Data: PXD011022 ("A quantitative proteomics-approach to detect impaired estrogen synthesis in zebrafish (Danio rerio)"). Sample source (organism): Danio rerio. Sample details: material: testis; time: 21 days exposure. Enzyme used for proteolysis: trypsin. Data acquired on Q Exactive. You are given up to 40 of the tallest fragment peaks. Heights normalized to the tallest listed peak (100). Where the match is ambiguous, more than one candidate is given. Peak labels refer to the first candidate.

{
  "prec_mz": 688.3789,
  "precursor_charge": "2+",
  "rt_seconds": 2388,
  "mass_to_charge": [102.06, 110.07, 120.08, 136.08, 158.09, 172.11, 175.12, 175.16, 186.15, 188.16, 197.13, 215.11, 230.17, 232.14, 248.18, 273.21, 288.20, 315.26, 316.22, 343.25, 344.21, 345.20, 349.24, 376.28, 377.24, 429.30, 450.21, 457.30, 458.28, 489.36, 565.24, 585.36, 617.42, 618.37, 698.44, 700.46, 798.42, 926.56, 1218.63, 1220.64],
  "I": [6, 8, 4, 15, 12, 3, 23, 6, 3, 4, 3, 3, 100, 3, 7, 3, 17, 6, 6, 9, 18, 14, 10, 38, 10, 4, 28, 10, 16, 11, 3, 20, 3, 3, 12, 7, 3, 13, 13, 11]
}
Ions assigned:
- y(1) +R, 175.12
- y(2) +G, 232.14
- y(4) +MS, 450.21
- y(5) +D, 565.24
- b(1) +(+229.16)-N, 344.21
- b(2) +I, 457.30
- b(3) +Q, 585.36
- b(4) +L, 698.44
- b(6) +ID, 926.56
- y(1)-NH3, 158.09
- y(2)-NH3, 215.11
- a(1), 316.22
- a(2), 429.30
- cleaved tag, 230.17
Hits:
- (+229.16)-NIQLIDMSGR | very strong, 99%
Monoisotopic mass: 1374.7492 Da; Backbone bonds with an ion: 8 of 9; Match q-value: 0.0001; Source protein: Replication protein A 70 kDa DNA-binding subunit (rpa1, Q6NY74); Taxon: Danio rerio